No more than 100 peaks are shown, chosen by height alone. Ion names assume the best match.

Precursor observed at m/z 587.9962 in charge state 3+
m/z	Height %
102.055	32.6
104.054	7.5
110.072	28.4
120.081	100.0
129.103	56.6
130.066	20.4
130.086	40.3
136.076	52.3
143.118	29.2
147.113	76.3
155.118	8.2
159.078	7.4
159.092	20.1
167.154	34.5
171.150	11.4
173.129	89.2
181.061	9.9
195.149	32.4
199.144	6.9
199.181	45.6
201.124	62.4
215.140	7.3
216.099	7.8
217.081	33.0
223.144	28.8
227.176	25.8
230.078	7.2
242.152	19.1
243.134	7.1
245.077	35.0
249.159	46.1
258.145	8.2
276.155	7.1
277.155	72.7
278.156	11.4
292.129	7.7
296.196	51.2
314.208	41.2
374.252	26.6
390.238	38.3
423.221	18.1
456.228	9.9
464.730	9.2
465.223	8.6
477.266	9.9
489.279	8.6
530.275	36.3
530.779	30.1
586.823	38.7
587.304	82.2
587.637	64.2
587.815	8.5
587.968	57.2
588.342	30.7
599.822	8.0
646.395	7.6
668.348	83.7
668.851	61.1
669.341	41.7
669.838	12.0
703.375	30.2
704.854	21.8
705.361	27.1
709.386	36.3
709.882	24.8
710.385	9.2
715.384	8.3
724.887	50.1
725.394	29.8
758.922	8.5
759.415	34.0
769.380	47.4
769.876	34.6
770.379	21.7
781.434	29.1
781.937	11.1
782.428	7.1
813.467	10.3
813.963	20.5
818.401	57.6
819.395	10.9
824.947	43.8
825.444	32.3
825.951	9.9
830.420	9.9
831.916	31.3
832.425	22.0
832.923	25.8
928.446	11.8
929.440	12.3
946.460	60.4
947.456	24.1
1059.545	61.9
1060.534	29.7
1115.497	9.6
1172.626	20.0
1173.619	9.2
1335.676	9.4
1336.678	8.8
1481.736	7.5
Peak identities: 129.10 (y1-H2O), 130.09 (y1-NH3), 136.08 (imm. Y), 147.11 (y1), 173.13 (a2), 199.18 (internal LL-CO), 201.12 (b2), 227.18 (internal LL), 242.15 (internal LQ), 249.16 (internal LY-CO), 277.16 (internal LY), 278.16 (internal LY 13C), 296.20 (b3-H2O), 314.21 (b3), 374.25 (y3), 390.24 (internal LLY), 464.73 (y8-H2O(2+)), 465.22 (y8-NH3(2+)), 489.28 (y4), 530.28 (y9(2+)), 530.78 (y9(2+) 13C), 668.35 (y11(2+)), 668.85 (y11(2+) 13C), 703.38 (y6), 724.89 (y12(2+)), 725.39 (y12(2+) 13C), 781.43 (y13(2+)), 781.94 (y13(2+) 13C), 818.40 (y7), 824.95 (y14(2+)), 825.44 (y14(2+) 13C), 825.95 (y14(2+) 13C2), 928.45 (y8-H2O), 929.44 (y8-NH3), 946.46 (y8), 947.46 (y8 13C), 1059.55 (y9), 1172.63 (y10)
Putative peptide: LSLLYLLQDDVDRAK [firm, 99%]
Modified residues: none
Chemical formula: C79H132N20O25
Theoretical neutral mass: 1760.9672 Da
Intensity explained: 52%
Backbone bonds with an ion: 12 of 14
Source protein: DNA-dependent protein kinase catalytic subunit (PRKDC, P78527)
Protein positions: 3086-3100
Taxon: Homo sapiens
Neutral mass: 1760.967 Da
Stretches of unproven order: D10-V11, R13-A14

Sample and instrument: Derived from Homo sapiens. Recorded for this sample: method: Q Exactive, LC-MS/MS. These are HCD spectra.